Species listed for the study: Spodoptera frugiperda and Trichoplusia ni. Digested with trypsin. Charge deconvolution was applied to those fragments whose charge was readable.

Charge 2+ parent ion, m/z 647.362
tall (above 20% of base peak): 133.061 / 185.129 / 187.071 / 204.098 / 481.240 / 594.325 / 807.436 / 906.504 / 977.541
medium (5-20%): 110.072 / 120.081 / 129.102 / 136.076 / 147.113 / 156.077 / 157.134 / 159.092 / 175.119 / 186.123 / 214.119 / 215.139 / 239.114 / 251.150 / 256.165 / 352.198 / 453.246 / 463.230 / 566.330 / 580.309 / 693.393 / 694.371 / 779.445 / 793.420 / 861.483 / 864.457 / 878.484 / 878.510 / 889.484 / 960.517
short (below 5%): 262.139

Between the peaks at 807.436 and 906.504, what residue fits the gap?
The distance between the peaks is 99.068, which fits the residue mass of valine (V), 99.068.

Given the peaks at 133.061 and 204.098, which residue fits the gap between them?
The difference is 71.037, which corresponds to alanine (A), residue mass 71.037.

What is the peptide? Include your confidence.
IETHIVNVALAN [very high]

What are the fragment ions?
133.061 -> y(1)+ | 807.436 -> b(7)+ | 906.504 -> b(8)+ | 204.098 -> y(2)+ | 977.541 -> b(9)+ | 187.071 -> y(2)-NH3+ | 594.325 -> b(5)+ | 481.240 -> b(4)+ | 185.129 -> int AL | 878.510 -> a(8)+ | 157.134 -> int AL-CO | 110.072 -> imm. H | 566.330 -> a(5)+ | 693.393 -> b(6)+ | 453.246 -> a(4)+ | 960.517 -> b(9)-NH3+ | 352.198 -> int THI | 214.119 -> int VN | 239.114 -> int TH | 186.123 -> int VN-CO | 779.445 -> a(7)+ | 463.230 -> b(4)-H2O+ | 251.150 -> int HI | 889.484 -> b(8)-NH3+ | 215.139 -> a(2)+ | 256.165 -> int ALA

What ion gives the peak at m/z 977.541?
m/z 977.541: b(9)+, the first 9 residues (IETHIVNVA), charge 1+.

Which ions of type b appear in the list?
b4, b5, b6, b7, b8 and b9.

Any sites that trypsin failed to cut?
There are none.

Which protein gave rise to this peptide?
RNA helicase (SFRICE_031634, A0A2H1WIX0, Spodoptera frugiperda), residues 1170 to 1181; number of other genes with the same peptide: 1.